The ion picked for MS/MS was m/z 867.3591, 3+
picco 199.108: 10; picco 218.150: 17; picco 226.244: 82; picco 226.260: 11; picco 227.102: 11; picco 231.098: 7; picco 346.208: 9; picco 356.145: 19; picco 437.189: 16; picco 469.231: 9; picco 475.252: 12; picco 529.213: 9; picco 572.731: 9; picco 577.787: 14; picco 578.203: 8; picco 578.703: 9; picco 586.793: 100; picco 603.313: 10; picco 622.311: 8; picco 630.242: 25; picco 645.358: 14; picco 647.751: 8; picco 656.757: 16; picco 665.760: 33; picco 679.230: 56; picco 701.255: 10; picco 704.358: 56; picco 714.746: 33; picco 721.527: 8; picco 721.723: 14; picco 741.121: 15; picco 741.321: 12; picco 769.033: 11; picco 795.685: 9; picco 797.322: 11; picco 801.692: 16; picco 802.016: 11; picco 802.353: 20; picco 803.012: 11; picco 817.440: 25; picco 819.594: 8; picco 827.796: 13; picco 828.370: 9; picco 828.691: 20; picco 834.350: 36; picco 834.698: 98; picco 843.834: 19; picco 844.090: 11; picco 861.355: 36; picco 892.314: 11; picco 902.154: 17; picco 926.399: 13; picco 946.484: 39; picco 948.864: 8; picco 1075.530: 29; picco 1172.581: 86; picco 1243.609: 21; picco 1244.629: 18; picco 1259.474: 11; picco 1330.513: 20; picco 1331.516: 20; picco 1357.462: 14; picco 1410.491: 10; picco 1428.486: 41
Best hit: (ac)-SDNKDRDS(ph)DSDAPEELTQEQAK
Confidence in the match: 0.75
Competing matches: (ac)-S(ph)DNKDRDSDSDAPEELTQEQAK, probability 0.25
Organism: Arabidopsis thaliana
Labelled peaks (best match): internal PE-CO = 199.108, y2 = 218.150, internal PE = 227.102, y3 = 346.208, internal PEE = 356.145, b7²⁺ = 437.189, internal PEEL = 469.231, y4 = 475.252, b9-H3PO4²⁺ = 529.213, b10-H3PO4²⁺ = 572.731, y10-H2O²⁺ = 577.787, b9²⁺ = 578.203, b9²⁺ 13C = 578.703, y10²⁺ = 586.793, y5 = 603.313, y11²⁺ = 622.311, b11-H3PO4²⁺ = 630.242, b12-H3PO4²⁺ = 665.760, b11²⁺ = 679.230, y6 = 704.358, b12²⁺ = 714.746, b6-NH3 = 741.321, y7 = 817.440, b14²⁺ = 827.796, precursor-H3PO4³⁺ = 834.698, precursor-H2O³⁺ = 861.355, b15²⁺ = 892.314, y8 = 946.484, b16²⁺ = 948.864, y9 = 1075.530, y10 = 1172.581, y11 = 1243.609, b11-H3PO4 = 1259.474, b12-H3PO4 = 1330.513, b12-H3PO4 13C = 1331.516, b11 = 1357.462, b12-H2O = 1410.491, b12 = 1428.486

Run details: The sample is from Arabidopsis thaliana. The sample: strain: Col-0; genotype: wild type; material: root; treatment: abscisic acid (ABA); dose: 50 µM; time: 0 min; extract: phosphopeptide enrichment (HAMMOC). For digestion, trypsin was used. Acquisition details: instrument Q Exactive, fragmentation HCD.